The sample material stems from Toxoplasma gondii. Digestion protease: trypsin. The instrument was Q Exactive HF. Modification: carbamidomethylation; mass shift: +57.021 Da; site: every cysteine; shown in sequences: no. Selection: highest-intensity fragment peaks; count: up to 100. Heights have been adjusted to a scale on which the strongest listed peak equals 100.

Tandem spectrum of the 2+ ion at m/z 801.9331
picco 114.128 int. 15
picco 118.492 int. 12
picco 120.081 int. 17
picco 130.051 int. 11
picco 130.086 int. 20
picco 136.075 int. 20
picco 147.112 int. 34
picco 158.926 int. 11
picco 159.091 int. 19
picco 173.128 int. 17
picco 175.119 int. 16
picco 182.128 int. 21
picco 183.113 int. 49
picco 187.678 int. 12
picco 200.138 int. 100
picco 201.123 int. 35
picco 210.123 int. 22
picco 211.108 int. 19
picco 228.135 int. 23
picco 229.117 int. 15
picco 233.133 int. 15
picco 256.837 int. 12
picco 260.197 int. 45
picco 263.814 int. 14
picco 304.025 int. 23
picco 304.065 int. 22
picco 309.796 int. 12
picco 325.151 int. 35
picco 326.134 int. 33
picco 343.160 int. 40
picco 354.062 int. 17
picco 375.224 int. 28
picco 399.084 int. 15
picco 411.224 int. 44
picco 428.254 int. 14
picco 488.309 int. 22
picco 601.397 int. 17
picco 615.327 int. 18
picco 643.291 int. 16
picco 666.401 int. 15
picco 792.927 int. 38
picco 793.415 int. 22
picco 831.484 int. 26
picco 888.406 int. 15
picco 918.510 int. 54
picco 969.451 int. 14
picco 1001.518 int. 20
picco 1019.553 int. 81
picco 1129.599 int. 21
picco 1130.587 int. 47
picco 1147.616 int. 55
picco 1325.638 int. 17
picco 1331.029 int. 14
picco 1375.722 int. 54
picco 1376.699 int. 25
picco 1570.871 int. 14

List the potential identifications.
#1 QVDIQTSTELLDLK - 0.99

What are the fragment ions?
- a2, 200.138
- y9, 1019.553
- y10, 1147.616
- y12, 1375.722
- y8, 918.510
- y10-NH3, 1130.587
- y2, 260.197
- b3, 343.160
- parent-H2O++, 792.927
- b3-H2O, 325.151
- DI-CO internal, 201.123
- y1, 147.112
- b3-NH3, 326.134
- y3, 375.224
- y7, 831.484
- b2, 228.135
- y4, 488.309
- parent-NH3++, 793.415
- b2-H2O, 210.123
- y10-H2O, 1129.599
- y1-NH3, 130.086
- b2-NH3, 211.108
- b12-H2O, 1325.638
- y5, 601.397
- DI internal, 229.117

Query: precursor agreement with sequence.
The expected m/z is 801.9329, making the error +0.3 ppm.

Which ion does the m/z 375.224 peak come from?
The peak at m/z 375.224 belongs to y3, i.e. the last 3 residues (DLK), charge 1+.

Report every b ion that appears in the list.
b2 and b3.